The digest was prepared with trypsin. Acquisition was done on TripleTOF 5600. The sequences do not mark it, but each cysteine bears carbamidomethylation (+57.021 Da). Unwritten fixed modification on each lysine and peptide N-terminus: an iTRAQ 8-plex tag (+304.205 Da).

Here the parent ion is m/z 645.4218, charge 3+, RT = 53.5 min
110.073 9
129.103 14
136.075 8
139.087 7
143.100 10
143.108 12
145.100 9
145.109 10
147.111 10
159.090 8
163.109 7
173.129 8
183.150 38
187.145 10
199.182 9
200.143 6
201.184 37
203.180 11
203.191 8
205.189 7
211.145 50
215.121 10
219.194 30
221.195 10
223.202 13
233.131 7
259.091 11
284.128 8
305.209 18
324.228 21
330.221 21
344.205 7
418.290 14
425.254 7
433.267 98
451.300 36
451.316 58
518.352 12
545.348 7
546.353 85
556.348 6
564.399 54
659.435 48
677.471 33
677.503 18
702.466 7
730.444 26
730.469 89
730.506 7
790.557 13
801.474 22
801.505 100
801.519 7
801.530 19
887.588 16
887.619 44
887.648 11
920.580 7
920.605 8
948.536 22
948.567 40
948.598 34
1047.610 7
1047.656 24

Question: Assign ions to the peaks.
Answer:
451.316	y1 +K
564.399	y2 +L
677.471	y3 +L
790.557	y4 +L
887.619	y5 +P
433.267	b1 +Q
546.353	b2 +I
659.435	b3 +L
730.469	b4 +A
801.519	b5 +A
948.567	b6 +F
1047.656	b7 +V
518.352	a2
920.580	a6
183.150	internal PL-CO
211.145	internal PL
324.228	internal PLL
305.209	intact tag

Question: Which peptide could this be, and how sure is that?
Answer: QILAAFVPLLLK
Confidence in the match: 0.99